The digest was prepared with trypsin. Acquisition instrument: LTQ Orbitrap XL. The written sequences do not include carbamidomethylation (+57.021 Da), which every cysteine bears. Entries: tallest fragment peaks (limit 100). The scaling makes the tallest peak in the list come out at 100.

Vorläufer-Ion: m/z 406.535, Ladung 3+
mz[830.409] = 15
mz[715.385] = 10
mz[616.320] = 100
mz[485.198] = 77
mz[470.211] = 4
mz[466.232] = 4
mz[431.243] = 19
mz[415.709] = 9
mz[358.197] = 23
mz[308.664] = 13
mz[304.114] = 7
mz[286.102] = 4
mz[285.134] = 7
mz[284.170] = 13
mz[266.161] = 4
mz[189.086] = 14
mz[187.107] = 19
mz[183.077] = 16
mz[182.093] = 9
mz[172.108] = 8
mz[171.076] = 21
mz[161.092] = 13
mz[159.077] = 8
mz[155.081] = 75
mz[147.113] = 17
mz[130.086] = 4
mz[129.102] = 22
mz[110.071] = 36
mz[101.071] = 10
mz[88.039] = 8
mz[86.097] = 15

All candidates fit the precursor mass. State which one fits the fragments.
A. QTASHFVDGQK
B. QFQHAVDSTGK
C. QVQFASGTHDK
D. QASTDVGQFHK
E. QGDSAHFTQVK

QASTDVGQFHK, option D.

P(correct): 0.99
Assignments:
m/z 616.320: y(5)
m/z 485.198: b(5)-H2O
m/z 110.071: immonium H
m/z 358.197: y(6)^2
m/z 129.102: y(1)-H2O
m/z 171.076: int. ST-H2O
m/z 431.243: y(3)
m/z 147.113: y(1)
m/z 183.077: b(2)-NH3
m/z 830.409: y(7)
m/z 189.086: int. ST
m/z 161.092: int. ST-CO
m/z 284.170: y(2)
m/z 308.664: y(5)^2
m/z 101.071: a(1)
m/z 715.385: y(6)
m/z 415.709: y(7)^2
m/z 182.093: b(2)-H2O
m/z 159.077: int. AS
m/z 172.108: a(2)
m/z 88.039: immonium D
m/z 285.134: int. FH
m/z 304.114: int. STD
m/z 470.211: int. GQFH
m/z 130.086: y(1)-NH3
m/z 466.232: y(8)^2
m/z 286.102: int. STD-H2O
m/z 266.161: y(2)-H2O